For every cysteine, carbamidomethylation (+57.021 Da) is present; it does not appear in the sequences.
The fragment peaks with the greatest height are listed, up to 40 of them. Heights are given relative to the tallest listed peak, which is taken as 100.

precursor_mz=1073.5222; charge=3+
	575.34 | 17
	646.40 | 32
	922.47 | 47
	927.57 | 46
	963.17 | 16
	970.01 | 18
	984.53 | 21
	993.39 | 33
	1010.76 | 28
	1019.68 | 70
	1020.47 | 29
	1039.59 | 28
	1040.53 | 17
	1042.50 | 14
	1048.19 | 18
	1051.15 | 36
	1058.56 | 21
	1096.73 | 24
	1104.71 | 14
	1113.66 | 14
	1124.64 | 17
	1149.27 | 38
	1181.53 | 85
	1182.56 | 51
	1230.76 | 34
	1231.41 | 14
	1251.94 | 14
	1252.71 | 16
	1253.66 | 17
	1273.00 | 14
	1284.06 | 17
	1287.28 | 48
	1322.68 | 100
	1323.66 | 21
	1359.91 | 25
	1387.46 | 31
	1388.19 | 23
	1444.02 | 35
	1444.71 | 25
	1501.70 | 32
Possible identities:
- VLTEAGTKEDEYM(ox)IGEAIAGMAYLAELDAK (probable)
Modifications: oxidation on M13; Chemical formula: C140H224N32O50S2; Intensity explained: 65%; Bonds covered: 12 of 29; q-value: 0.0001; Protein: Uncharacterized protein (A0A8W8M9W7); Protein positions: 232-261; Measured neutral mass: 3217.545 Da; Residues whose order the peaks leave open: V1-A17, A29-K30
Matched peaks:
575.34,y5
646.40,y6
922.47,y8
927.57,b17++
993.39,y9
1019.68,b19++
1048.19,b20++
1104.71,b21-H2O++
1113.66,b21++
1124.64,y10
1149.27,b22++
1181.53,y11
1182.56,y11 M+1
1230.76,b23++
1252.71,y12
1287.28,b24++
1322.68,b25++
1387.46,b26++
1444.02,b27++
1501.70,b28++

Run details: The sample was prepared from Magallana gigas. Conditions of this sample: material: gill mitochondria; extract: phosphoprotein-enriched mitochondrial proteins. Enzymatic digestion was performed using trypsin. Fragments were measured at unit resolution, so match them within 0.5 m/z.